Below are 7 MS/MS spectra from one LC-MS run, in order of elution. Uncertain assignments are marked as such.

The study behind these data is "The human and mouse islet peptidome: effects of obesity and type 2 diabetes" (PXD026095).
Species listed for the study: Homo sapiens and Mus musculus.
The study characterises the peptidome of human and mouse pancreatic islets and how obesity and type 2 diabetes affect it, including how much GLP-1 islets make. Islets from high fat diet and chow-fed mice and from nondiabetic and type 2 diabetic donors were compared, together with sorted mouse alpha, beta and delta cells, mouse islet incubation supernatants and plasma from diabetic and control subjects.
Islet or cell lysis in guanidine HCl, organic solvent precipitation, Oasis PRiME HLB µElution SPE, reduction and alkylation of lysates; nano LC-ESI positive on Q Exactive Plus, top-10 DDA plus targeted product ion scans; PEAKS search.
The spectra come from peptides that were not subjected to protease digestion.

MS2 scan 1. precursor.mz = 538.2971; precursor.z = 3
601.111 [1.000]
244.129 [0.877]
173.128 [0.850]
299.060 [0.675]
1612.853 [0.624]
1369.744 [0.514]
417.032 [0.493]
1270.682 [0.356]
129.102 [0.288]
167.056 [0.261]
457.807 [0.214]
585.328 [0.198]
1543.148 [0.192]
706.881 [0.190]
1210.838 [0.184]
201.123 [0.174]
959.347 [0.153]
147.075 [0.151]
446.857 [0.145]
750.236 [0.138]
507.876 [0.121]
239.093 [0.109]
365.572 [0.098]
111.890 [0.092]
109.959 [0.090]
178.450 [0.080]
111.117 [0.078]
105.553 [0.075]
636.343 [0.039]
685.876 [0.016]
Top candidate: SISGKRSAPGGGSKVPQ
Certainty: 0.90
PTMs: none | Mass error: +0.1 ppm
Fragment matches:
* 147.075 = y1
* 173.128 = a2
* 201.123 = b2
* 244.129 = y2
* 706.881 = y15++
* 1270.682 = b14
* 1369.744 = b15

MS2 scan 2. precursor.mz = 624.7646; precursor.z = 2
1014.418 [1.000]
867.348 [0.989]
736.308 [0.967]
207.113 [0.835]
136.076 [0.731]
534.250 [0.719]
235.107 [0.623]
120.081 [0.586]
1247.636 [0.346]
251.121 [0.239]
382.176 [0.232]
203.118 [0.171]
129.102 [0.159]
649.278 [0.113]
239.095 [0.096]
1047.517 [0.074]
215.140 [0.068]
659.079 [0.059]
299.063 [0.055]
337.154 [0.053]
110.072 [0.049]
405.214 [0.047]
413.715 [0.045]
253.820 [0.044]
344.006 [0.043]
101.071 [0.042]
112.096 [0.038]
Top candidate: AYFMSDTREE
Certainty: 0.98
PTMs: none | Mass error: +1.4 ppm
Fragment matches:
* 120.081 = Imm-F
* 136.076 = Imm-Y
* 207.113 = a2
* 235.107 = b2
* 382.176 = b3
* 534.250 = y4
* 649.278 = y5
* 736.308 = y6
* 867.348 = y7
* 1014.418 = y8

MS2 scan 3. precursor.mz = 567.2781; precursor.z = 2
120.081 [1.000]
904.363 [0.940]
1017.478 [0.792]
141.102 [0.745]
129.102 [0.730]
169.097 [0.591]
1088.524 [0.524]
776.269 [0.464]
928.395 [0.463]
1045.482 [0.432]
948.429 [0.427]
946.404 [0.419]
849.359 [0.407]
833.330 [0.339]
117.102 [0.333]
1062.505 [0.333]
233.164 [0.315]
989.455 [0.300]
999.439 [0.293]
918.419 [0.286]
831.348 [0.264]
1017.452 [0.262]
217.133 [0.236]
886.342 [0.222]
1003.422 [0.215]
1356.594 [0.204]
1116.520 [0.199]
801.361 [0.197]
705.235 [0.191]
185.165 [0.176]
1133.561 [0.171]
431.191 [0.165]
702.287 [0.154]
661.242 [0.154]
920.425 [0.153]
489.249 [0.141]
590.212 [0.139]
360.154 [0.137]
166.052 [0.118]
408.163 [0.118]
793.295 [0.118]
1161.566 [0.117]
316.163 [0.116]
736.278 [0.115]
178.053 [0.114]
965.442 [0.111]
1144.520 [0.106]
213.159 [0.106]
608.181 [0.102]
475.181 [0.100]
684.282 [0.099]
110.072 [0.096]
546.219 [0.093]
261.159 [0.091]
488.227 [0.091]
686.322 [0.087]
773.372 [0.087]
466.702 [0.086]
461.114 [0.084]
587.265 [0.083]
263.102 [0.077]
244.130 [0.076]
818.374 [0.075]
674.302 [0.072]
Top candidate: APFDDDDKIV-(amid)
Certainty: 0.99
PTMs: amidation on the C-terminus | Mass error: +1.4 ppm
Fragment matches:
* 117.102 = y1
* 120.081 = Imm-F
* 141.102 = a2
* 169.097 = b2
* 244.130 = int. DK
* 263.102 = int. FD
* 316.163 = b3
* 360.154 = int. PFD
* 431.191 = b4
* 461.114 = int. DDDD
* 475.181 = int. PFDD
* 546.219 = b5
* 661.242 = b6
* 686.322 = y6-NH3
* 705.235 = int. PFDDDD
* 776.269 = b7
* 801.361 = y7-NH3
* 818.374 = y7
* 886.342 = b8-H2O
* 904.363 = b8
* 948.429 = y8-NH3
* 965.442 = y8
* 989.455 = a9
* 999.439 = b9-H2O
* 1017.452 = b9
* 1045.482 = y9-NH3
* 1062.505 = y9

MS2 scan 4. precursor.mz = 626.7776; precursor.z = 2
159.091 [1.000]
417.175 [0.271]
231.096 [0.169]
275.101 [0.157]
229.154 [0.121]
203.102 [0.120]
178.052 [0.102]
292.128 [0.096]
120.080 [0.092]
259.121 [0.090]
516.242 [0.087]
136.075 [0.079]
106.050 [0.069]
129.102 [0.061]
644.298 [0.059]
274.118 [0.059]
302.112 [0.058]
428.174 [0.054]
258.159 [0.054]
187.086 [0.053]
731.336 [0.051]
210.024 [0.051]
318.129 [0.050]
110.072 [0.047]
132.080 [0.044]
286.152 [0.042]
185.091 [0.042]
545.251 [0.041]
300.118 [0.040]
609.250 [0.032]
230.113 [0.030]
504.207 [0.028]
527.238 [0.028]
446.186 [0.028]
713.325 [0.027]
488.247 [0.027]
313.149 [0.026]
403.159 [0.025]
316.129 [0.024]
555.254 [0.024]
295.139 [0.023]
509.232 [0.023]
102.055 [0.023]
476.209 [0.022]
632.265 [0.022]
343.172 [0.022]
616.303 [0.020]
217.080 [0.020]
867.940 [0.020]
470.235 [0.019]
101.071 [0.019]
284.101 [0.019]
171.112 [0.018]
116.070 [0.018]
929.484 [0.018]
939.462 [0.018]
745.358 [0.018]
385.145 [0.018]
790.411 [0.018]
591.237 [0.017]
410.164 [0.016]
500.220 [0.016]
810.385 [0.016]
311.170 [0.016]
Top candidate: TEWVGATTDWS
Certainty: 0.98
PTMs: none | Mass error: -0.1 ppm
Fragment matches:
* 102.055 = Imm-E
* 106.050 = y1
* 159.091 = Imm-W
* 203.102 = a2
* 217.080 = int. TD
* 230.113 = int. GAT
* 231.096 = b2
* 258.159 = int. WV-CO
* 274.118 = y2-H2O
* 286.152 = int. WV
* 292.128 = y2
* 300.118 = int. TTD-H2O
* 302.112 = int. DW
* 316.129 = int. EW
* 318.129 = int. TTD
* 343.172 = int. WVG
* 403.159 = int. TDW
* 417.175 = b3
* 488.247 = a4
* 504.207 = int. TTDW
* 516.242 = b4
* 555.254 = b5-H2O
* 591.237 = y5-H2O
* 609.250 = y5
* 616.303 = a6
* 644.298 = b6

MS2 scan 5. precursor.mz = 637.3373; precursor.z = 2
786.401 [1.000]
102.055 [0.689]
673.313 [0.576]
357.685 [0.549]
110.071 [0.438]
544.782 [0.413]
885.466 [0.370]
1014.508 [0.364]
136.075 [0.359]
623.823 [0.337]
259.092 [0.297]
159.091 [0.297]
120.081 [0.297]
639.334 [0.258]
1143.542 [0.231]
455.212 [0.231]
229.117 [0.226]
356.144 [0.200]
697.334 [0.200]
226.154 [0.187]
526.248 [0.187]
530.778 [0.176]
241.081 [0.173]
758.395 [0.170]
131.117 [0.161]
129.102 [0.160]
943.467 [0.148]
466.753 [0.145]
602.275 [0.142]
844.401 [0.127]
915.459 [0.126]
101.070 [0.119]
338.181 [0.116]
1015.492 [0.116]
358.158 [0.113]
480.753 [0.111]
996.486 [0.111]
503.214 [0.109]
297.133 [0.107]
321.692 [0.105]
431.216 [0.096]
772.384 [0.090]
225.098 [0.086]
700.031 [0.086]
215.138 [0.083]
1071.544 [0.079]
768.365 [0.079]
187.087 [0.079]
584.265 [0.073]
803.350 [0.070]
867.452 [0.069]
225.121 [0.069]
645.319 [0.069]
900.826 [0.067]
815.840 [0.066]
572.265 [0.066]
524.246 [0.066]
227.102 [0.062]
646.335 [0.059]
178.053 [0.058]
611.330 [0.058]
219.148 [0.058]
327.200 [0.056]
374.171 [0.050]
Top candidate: FPEEVAIVEEL-(amid)
Certainty: 0.95
PTMs: amidation on the C-terminus | Mass error: -0.1 ppm
Fragment matches:
* 102.055 = Imm-E
* 120.081 = Imm-F
* 131.117 = y1
* 356.144 = int. PEE
* 358.158 = int. EEV
* 374.171 = b3
* 455.212 = int. PEEV
* 503.214 = b4
* 526.248 = int. PEEVA
* 584.265 = b5-H2O
* 602.275 = b5
* 639.334 = int. PEEVAI
* 645.319 = a6
* 673.313 = b6
* 786.401 = b7
* 867.452 = b8-H2O
* 885.466 = b8
* 996.486 = b9-H2O
* 1014.508 = b9
* 1143.542 = b10

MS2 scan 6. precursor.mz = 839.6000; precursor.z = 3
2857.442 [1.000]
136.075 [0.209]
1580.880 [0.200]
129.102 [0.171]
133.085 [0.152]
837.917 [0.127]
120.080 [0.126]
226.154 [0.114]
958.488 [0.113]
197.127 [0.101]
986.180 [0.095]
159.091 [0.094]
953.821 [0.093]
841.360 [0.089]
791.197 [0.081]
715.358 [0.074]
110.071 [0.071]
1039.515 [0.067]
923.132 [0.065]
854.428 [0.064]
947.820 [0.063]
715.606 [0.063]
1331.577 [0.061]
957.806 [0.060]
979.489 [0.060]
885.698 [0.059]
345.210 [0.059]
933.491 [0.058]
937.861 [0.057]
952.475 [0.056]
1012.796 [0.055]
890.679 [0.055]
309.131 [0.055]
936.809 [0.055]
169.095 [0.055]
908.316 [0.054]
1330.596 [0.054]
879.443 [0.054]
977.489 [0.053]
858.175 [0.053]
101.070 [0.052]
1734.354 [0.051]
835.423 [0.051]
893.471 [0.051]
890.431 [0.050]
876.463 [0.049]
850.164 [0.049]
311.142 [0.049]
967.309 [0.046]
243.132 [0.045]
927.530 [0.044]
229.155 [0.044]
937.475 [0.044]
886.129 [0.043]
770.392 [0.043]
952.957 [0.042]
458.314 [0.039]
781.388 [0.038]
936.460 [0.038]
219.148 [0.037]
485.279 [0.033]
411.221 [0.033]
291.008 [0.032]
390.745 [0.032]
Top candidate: not identified

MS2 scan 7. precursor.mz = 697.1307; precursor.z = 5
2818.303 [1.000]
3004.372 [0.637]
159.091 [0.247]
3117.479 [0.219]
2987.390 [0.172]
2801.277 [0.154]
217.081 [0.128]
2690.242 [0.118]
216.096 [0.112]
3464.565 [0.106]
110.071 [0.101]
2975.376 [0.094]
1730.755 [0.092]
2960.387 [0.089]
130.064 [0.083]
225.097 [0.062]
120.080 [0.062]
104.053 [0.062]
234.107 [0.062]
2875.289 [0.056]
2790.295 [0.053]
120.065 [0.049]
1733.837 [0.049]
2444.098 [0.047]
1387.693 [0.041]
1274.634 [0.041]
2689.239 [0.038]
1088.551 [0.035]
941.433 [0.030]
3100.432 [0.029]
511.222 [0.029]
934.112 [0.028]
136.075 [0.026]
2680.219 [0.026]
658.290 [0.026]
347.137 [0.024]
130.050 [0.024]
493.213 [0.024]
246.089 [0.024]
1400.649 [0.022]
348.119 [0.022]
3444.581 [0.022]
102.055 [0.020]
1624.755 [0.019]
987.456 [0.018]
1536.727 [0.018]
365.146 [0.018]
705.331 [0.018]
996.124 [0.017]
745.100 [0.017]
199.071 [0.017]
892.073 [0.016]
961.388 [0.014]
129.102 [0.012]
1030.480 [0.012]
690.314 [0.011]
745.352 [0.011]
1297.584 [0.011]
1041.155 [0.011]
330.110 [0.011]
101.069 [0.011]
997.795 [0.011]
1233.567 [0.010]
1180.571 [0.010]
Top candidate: no reliable match